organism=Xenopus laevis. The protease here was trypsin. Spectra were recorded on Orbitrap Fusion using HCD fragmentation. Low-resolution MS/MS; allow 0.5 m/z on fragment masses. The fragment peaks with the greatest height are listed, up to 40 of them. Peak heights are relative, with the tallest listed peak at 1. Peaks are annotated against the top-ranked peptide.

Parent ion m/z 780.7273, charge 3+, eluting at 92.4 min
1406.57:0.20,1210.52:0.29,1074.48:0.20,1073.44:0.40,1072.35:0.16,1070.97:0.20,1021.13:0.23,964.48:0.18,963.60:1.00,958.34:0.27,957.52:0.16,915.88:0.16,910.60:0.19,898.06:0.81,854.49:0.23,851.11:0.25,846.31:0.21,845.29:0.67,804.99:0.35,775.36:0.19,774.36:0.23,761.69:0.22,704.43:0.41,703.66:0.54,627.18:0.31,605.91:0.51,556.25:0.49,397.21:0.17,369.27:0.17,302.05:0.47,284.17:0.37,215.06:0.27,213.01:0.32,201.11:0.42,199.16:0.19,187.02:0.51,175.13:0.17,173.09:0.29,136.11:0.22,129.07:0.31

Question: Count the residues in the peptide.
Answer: 22 residues long.

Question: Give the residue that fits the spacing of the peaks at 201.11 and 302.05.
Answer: Gap of 100.94 observed, consistent with residue mass 101.05 for threonine (T).

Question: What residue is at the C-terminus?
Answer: Arginine, R.

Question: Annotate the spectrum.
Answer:
m/z 175.13: y1
m/z 556.25: y5
m/z 627.18: y6
m/z 774.36: y7
m/z 845.29: y8
m/z 958.34: y9
m/z 1073.44: y10
m/z 1210.52: y11
m/z 605.91: y11++
m/z 1406.57: y13
m/z 703.66: y13++
m/z 761.69: y14++
m/z 804.99: y15++
m/z 854.49: y16++
m/z 898.06: y17++
m/z 963.60: y18++
m/z 1070.97: y20++
m/z 201.11: b2
m/z 302.05: b3
m/z 215.06: y2-NH3
m/z 173.09: y3++ or a2
m/z 846.31: y8 iso1
m/z 1074.48: y10 iso1

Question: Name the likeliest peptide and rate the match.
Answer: AETLMSVSDPVHDIAFAPNLGR
Reliability: confident, 99%
Other possibilities: none